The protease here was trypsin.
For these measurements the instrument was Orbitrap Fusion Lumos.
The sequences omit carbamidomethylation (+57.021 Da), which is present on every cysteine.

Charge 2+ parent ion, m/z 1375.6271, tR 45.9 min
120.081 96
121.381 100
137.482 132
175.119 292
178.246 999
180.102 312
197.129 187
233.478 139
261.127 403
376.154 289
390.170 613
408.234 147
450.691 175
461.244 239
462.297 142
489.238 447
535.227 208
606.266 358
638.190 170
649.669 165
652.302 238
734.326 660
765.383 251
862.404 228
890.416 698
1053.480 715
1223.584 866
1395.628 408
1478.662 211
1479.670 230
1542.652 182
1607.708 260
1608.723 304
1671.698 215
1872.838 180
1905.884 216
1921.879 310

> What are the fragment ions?
175.119 → y1
197.129 → b2-CH4SO
261.127 → b2
376.154 → internal M[Oxidation]EV
390.170 → b3
461.244 → a4
489.238 → b4
535.227 → y4
606.266 → y5
652.302 → b5
734.326 → y6
765.383 → b6
862.404 → b7-NH3
890.416 → y8
1053.480 → y9
1223.584 → y11
1395.628 → y13
1478.662 → y14-CH4SO
1479.670 → y14-CH4SO 13C
1607.708 → y15-CH4SO
1608.723 → y15-CH4SO 13C
1671.698 → y15
1921.879 → y18-CH4SO

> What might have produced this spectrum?
1. IM[Oxidation]EVYLNSIEM[Oxidation]GDGIYGVQACAER	firm, 99%

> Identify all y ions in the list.
y1, y4, y5, y6, y8, y9, y11, y13 and y15.

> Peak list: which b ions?
b2, b3, b4, b5 and b6.

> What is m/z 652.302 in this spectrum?
m/z 652.302 is b5: the first 5 residues (IMEVY), charge 1+.

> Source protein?
Biosynthetic peptidoglycan transglycosylase (mtgA, A0A2A6EIC0), residues 149 to 172.